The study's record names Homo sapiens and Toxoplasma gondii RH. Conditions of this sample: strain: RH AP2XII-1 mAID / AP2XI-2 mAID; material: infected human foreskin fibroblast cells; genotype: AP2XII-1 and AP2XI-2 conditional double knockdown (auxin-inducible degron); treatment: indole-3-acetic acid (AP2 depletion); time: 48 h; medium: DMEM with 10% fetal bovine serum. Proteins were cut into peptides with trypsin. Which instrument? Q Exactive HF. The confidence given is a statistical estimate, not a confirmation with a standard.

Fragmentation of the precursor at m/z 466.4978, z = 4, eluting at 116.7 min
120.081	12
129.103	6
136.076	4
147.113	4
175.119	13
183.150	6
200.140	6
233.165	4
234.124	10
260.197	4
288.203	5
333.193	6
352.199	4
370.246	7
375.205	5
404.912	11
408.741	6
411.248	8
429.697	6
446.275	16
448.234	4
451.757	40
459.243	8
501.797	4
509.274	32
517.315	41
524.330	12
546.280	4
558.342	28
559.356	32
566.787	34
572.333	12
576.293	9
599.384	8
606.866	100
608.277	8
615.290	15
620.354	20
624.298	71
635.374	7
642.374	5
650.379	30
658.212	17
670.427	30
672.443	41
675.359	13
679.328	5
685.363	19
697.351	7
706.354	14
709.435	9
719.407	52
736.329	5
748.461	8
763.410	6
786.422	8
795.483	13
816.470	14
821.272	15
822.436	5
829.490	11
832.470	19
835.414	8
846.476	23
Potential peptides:
1) KGLAFVDDDSLEEIRR (fairly high, 90%)
Elemental formula: C80H131N23O28 | Monoisotopic mass: 1861.9534 Da | Precursor mass error: +4.7 ppm | Intensity explained: 28% | From protein: glutamine--tRNA ligase (BN1205_007070, B6KTZ0) | Protein's organism: Toxoplasma gondii
Ions assigned:
F immonium 120.081
y1 175.119
b4 370.246
y7(2+) 451.757
y8(2+) 509.274
b5 517.315
y9(2+) 566.787
y10-H2O(2+) 615.290
y10(2+) 624.298
y5-NH3 685.363
Another precursor seems to contribute: NFLLTVAR (2+), giving b3 375.205, y4 446.275, y5 559.356, y6 672.443